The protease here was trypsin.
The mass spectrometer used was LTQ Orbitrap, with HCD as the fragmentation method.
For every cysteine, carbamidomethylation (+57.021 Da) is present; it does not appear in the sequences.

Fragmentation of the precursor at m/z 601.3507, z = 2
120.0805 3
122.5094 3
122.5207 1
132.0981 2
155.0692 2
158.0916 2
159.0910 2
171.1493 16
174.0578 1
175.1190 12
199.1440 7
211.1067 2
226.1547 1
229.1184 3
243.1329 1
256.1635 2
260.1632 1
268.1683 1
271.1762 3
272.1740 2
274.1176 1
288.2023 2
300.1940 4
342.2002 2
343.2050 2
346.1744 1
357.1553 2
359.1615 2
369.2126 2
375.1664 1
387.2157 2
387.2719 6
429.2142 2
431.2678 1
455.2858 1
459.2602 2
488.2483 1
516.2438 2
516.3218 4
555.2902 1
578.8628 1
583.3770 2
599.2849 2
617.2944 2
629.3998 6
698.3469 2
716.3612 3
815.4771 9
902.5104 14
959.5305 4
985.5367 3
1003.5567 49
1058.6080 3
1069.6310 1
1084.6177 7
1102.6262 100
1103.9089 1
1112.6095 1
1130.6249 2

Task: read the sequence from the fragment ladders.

Precursor record: m/z 601.3507 | charge 2+ | neutral mass 1200.687 Da.

y fragments, read from the C-terminus, starting with one water and one proton (19.018):
y1 175.1190: +156.1012 = R
y2 288.2023: +113.0833 = L/I
y3 387.2719: +99.0696 = V
y5 629.3998: +242.1279 = a gap that could be E + L/I, or K + N
y6 815.4771: +186.0773 = W
y7 902.5104: +87.0333 = S
y8 1003.5567: +101.0463 = T
y9 1102.6262: +99.0695 = V
Interval from the last y ion to the full peptide (MH+): 99.07 = possibly V

Reading the b ions from the N-terminus, with a proton (1.007) as the start:
b2 199.1440: +198.1367 = possibly V + V
b3 300.1940: +101.0500 = T

Reading, N- to C-terminus: [99.07 Da]VTSW[242.1279 Da]VLR (unresolved stretches are given as masses). Read L as L or I.

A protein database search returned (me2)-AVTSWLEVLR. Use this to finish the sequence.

- (me2)-A: calculated 99.068, observed 99.07
- LE: calculated 242.127, observed 242.1279
Peptide mass: 1200.687 Da (calculated).

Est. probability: 0.90
Peaks accounted for: 175.1190: y1+ | 288.2023: y2+ | 387.2719: y3+ | 629.3998: y5+ | 815.4771: y6+ | 902.5104: y7+ | 1003.5567: y8+ | 1102.6262: y9+ | 199.1440: b2+ | 300.1940: b3+ | 158.0916: y1-NH3+ | 271.1762: y2-NH3+ | 1084.6177: y9-H2O+ | 369.2126: b4-H2O+ | 555.2902: b5-H2O+ | 171.1493: a2+ | 211.1067: internal-EV-H2O | 229.1184: internal-EV | 243.1329: internal-LE | 274.1176: internal-SW | 342.2002: internal-LEV | 357.1553: internal-TSW-H2O | 375.1664: internal-TSW | 429.2142: internal-WLE | 455.2858: internal-LEVL | 488.2483: internal-TSWL | 516.2438: internal-SWLE | 159.0910: imm(W)